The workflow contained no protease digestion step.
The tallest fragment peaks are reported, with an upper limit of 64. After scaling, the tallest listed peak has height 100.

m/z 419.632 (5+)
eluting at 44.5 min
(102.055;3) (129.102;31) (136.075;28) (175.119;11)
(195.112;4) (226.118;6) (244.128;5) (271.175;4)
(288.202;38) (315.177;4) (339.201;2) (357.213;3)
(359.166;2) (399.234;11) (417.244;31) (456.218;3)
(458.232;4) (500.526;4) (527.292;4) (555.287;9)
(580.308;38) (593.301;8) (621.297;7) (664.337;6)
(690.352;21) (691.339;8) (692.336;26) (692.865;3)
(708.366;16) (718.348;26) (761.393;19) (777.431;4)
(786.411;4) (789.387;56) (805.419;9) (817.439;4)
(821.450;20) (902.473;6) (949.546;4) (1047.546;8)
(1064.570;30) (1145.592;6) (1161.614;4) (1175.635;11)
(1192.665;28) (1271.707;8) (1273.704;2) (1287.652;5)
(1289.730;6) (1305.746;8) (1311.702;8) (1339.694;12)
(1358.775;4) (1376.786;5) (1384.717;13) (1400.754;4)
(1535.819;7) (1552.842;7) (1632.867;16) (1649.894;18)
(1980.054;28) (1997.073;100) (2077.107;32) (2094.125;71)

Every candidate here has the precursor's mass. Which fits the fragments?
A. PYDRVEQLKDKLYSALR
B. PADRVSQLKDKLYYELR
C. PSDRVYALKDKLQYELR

Option: C; peptide: PSDRVYALKDKLQYELR. How many b and y ions does each candidate match? 3 for A, 5 for B and 18 for C.

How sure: 0.99
Peaks accounted for: 102.055 immonium E, 136.075 immonium Y, 175.119 y1, 244.128 int(KD), 271.175 y2-NH3, 288.202 y2, 357.213 int(LKD), 359.166 int(SDR), 399.234 y3-H2O, 417.244 y3, 456.218 b4, 458.232 int(SDRV), 527.292 a5, 555.287 b5, 580.308 y4, 690.352 y5-H2O, 691.339 y5-NH3, 708.366 y5, 718.348 b6, 761.393 a7, 789.387 b7, 821.450 y6, 902.473 b8, 949.546 y7, 1047.546 y8-NH3, 1064.570 y8, 1145.592 b10, 1175.635 y9-NH3, 1192.665 y9, 1305.746 y10, 1358.775 y11-H2O, 1376.786 y11, 1980.054 y16-NH3, 1997.073 y16, 2094.125 p